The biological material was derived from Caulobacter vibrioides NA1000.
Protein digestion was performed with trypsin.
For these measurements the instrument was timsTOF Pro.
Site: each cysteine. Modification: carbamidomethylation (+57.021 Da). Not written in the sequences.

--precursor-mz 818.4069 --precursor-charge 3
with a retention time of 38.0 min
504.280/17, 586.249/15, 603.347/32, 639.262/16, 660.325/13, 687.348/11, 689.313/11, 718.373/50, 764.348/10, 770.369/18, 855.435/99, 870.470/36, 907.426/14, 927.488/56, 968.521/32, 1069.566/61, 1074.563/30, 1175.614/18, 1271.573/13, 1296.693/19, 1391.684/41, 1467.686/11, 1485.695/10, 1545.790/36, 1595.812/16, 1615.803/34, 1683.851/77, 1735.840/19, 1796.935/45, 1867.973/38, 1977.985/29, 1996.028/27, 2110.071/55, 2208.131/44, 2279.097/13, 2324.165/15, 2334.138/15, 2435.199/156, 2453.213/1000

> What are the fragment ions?
504.280,y4
586.249,b5
603.347,y5
718.373,y6
770.369,b7
855.435,y7
907.426,b8
968.521,y8
1069.566,y9
1271.573,b12
1296.693,y12
1467.686,b14-H2O
1485.695,b14
1683.851,y15
1735.840,b16
1796.935,y16
1867.973,y17
1996.028,y18
2110.071,y19
2279.097,b21
2324.165,y21
2453.213,precursor

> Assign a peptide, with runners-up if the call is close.
#1 EDVNQAIHSYGGITLHDVITDR (0.99)
Another precursor seems to contribute: IETDTFGPIEVAADR (2+, m/z 817.41): b7 764.348, y8 870.470, y9 927.488, y10 1074.563, y11 1175.614, y13 1391.684